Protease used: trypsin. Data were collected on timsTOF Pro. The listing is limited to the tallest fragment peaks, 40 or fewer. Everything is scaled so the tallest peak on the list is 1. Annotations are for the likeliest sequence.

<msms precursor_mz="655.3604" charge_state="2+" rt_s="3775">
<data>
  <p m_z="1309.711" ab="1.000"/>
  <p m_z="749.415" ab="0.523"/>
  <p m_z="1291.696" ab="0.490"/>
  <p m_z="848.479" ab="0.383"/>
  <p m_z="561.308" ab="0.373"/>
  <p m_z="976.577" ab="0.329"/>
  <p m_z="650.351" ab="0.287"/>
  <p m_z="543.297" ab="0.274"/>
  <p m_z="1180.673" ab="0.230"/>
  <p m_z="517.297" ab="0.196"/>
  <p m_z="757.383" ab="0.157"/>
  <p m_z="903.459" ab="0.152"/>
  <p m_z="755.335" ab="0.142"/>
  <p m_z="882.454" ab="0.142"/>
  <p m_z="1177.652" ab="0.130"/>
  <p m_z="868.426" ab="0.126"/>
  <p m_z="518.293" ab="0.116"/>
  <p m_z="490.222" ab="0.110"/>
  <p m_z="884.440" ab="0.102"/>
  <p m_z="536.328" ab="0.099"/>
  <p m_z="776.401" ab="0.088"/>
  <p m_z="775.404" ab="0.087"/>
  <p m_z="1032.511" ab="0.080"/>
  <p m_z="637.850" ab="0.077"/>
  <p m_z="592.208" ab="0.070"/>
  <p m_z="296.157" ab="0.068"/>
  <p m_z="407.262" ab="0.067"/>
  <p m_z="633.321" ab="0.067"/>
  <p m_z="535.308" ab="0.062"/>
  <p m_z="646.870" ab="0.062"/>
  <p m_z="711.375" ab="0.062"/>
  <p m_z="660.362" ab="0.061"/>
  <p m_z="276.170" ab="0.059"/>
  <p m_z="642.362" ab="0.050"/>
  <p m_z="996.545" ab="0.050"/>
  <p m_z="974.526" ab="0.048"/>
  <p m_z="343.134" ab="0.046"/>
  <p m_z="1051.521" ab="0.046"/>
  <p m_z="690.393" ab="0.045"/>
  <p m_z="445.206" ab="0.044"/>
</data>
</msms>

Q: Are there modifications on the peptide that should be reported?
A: Negative.

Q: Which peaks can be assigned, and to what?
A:
276.170: internal-FK
407.262: y3
445.206: b4-NH3
518.293: y4-NH3
543.297: b5-H2O
561.308: b5
633.321: y5-NH3
642.362: b6-H2O
650.351: y5
660.362: b6
749.415: y6
757.383: b7-H2O
775.404: b7
848.479: y7
903.459: b8
976.577: y8
1032.511: b9-H2O
1180.673: y10
1309.711: prec

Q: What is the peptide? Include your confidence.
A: EGFKVVDQFLK
Reliability: 99%

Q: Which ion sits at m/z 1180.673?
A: m/z 1180.673 is labelled y10, which refers to the last 10 residues (GFKVVDQFLK), charge 1+.

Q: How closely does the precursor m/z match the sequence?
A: Referenced to the computed m/z of 655.3612, the error is -1.2 ppm.

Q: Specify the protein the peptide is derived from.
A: Alpha-1-antitrypsin homolog (P32759, Cyprinus carpio), residues 101 to 111 (other genes whose proteins hold it: 6).

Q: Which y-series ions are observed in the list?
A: y3, y5, y6, y7, y8 and y10.